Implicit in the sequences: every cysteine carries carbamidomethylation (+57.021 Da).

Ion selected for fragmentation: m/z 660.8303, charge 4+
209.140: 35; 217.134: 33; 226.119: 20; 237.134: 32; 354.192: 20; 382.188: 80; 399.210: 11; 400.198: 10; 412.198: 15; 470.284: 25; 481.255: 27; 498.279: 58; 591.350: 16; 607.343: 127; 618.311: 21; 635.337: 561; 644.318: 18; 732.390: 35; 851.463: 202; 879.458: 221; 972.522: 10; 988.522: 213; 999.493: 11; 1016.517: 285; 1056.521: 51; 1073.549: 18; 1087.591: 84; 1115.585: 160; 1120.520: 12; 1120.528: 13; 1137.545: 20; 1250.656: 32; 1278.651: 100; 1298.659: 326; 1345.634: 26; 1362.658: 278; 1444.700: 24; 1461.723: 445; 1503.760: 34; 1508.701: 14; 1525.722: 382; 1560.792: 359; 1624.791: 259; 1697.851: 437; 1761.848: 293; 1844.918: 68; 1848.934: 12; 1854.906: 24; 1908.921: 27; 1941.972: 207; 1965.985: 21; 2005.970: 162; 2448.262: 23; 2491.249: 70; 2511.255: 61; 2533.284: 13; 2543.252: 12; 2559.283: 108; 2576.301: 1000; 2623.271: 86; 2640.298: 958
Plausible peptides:
#1 NRQVHPFHVYPQPGM[Oxidation]QRFRTE, 85%
#2 none of these, 15%
Mods: oxidation on M15; Formula: C117H174N38O31S; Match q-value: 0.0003; Protein: BAG family molecular chaperone regulator 3 (BAG3, O95817); Position in protein: 105-125; Taxon: Homo sapiens; Neutral mass: 2639.292 Da; Residues whose order the peaks leave open: N1-Q3, P11-Q12, P13-E21
Marked peaks: [(2640.298, "p"), (635.337, "b5"), (1461.723, "y12-64"), (1697.851, "y14-64"), (1525.722, "y12"), (1560.792, "y13-64"), (1298.659, "y11-64"), (1761.848, "y14"), (1016.517, "b8"), (1362.658, "y11"), (1624.791, "y13"), (879.458, "b7"), (988.522, "a8"), (1941.972, "y16-64"), (851.463, "a7"), (2005.970, "y16"), (1115.585, "b9"), (607.343, "a5"), (1278.651, "b10"), (1087.591, "a9"), (382.188, "internal HPF"), (1844.918, "y15-64"), (498.279, "b4"), (732.390, "b6"), (1503.760, "b12"), (1250.656, "a10"), (481.255, "b4-17"), (1908.921, "y15"), (1345.634, "y11-17"), (470.284, "a4"), (618.311, "b5-17"), (1137.545, "y9"), (644.318, "internal PFHVY"), (1073.549, "y9-64"), (1508.701, "y12-17"), (1120.520, "y9-17"), (399.210, "b3"), (999.493, "b8-17"), (400.198, "internal HVY")]

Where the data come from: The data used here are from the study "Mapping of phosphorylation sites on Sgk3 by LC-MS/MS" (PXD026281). Species: Homo sapiens. Recorded for this sample: strain: HEK 293T cells (expression host); material: purified recombinant Sgk3 protein; extract: GluC digest. Peptides were generated by digestion with Glu-C. Mass spectrometer used: Q Exactive. Processing: isotope clusters collapsed and converted to charge 1; other peaks left as measured.